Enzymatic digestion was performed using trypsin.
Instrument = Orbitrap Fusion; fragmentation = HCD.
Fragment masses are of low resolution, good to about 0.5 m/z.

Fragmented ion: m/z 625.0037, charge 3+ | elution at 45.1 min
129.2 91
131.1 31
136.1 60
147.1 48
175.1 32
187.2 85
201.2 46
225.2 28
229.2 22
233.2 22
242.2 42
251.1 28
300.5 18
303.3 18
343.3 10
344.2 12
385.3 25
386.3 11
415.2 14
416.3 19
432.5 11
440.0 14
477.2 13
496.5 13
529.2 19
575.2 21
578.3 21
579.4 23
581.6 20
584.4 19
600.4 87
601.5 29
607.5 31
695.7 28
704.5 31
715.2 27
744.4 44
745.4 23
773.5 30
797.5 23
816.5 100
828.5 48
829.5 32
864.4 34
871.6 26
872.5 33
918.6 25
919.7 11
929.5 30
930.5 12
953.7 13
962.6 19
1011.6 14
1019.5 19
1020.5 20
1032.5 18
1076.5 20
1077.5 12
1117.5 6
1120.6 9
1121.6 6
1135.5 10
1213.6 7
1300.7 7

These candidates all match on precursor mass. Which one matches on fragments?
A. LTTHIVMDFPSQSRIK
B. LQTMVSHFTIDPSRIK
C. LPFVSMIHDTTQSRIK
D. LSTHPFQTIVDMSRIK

Which one? B, LQTMVSHFTIDPSRIK. The counts of b and y ions that match are 7 for A, 18 for B, 3 for C and 4 for D.

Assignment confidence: almost certain
Matched peaks: 129.2 y1-H2O | 147.1 y1 | 225.2 b2-NH3 | 242.2 b2 or y2-H2O | 343.3 b3 | 416.3 y3 | 600.4 y5 | 601.5 y5+i | 607.5 y10^2 | 797.5 b7 | 816.5 y14^2 | 828.5 y7 | 829.5 y7+i | 864.4 b15^2 | 871.6 y15-H2O^2 | 929.5 y8 | 930.5 y8+i | 1076.5 y9 | 1077.5 y9+i | 1213.6 y10 | 1300.7 y11